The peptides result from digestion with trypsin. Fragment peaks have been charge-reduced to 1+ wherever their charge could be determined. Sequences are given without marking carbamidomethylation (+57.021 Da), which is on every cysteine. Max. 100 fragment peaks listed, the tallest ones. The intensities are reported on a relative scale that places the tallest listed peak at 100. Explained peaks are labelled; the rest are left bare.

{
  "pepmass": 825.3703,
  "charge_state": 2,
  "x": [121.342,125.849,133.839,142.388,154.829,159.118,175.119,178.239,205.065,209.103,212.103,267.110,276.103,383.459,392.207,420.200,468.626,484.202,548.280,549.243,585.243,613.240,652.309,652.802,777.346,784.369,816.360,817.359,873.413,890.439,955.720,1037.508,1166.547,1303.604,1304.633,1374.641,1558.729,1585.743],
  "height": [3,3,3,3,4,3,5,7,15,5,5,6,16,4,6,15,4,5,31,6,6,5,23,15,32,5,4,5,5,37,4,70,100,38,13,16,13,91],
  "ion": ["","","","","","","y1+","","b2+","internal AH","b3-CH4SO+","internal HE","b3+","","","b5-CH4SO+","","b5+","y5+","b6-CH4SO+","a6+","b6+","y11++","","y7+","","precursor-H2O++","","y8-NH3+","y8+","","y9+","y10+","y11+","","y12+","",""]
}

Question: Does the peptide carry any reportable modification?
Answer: Yes, the peptide bears oxidation on M1.

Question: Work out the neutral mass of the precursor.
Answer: 1648.726 Da, where the mass equals 2 times (m/z − 1.00728).

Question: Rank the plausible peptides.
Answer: M[+15.9949]GAAHEFLNDSSAQR, probability 99%

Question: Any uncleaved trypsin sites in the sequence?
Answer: Zero.